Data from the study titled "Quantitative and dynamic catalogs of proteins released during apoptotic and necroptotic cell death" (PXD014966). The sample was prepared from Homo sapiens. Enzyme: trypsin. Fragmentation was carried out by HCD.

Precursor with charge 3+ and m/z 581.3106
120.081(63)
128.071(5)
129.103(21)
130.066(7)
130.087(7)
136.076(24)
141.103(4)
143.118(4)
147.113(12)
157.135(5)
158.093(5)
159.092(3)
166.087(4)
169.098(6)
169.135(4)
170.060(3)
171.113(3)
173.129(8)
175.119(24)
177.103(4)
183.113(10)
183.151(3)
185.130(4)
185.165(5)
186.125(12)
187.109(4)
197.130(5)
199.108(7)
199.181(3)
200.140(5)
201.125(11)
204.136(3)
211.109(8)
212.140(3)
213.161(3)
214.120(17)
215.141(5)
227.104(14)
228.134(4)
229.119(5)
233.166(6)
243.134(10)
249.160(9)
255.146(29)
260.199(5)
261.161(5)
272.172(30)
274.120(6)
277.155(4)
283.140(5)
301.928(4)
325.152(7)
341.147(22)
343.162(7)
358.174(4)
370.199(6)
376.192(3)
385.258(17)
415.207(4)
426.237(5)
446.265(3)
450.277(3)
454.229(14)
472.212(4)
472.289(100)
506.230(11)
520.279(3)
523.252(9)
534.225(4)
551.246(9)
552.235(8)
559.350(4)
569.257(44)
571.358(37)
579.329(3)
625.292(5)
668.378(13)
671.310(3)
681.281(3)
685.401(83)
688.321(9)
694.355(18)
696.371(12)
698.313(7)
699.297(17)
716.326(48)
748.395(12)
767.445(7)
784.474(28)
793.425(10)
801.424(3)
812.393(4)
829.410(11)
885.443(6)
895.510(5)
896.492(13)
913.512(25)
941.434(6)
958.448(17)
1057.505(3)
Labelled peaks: 175.119: y(1) +R | 272.172: y(2) +P | 385.258: y(3) +L | 472.289: y(4) +S | 571.358: y(5) +V | 685.401: y(6) +N | 784.474: y(7) +V | 913.512: y(8) +E | 227.104: b(2) +PE | 341.147: b(3) +N | 454.229: b(4) +L | 569.257: b(5) +D | 716.326: b(6) +F | 829.410: b(7) +I | 958.448: b(8) +E | 158.093: y(1)-17 | 255.146: y(2)-17 | 228.134: y(4)-17^2 | 668.378: y(6)-17 | 767.445: y(7)-17 | 895.510: y(8)-18 | 896.492: y(8)-17 | 551.246: b(5)-18 | 552.235: b(5)-17 | 698.313: b(6)-18 | 699.297: b(6)-17 | 812.393: b(7)-17 | 941.434: b(8)-17 | 199.108: a(2) | 426.237: a(4) | 169.098: int(VS-18) | 173.129: int(SL-28) | 183.113: int(SL-18) | 186.125: int(VN-28) | 187.109: int(VS) | 201.125: int(SL) | 214.120: int(VN) | 215.141: int(IE-28) | 229.119: int(LD) | 233.166: int(FI-28) | 243.134: int(IE) | 261.161: int(FI) | 343.162: int(NLD) | 120.081: imm F
Interpretation: PENLDFIEVNVSLPR - 0.99
Molecular formula: C78H124N20O25
Calculated mass: 1740.9046 Da
Precursor mass error: +3.1 ppm
Explained intensity: 71%
Backbone bonds with an ion: 13 of 14
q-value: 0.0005
Species: Homo sapiens
Measured neutral mass: 1740.910 Da
Order not shown by the fragments: P1-E2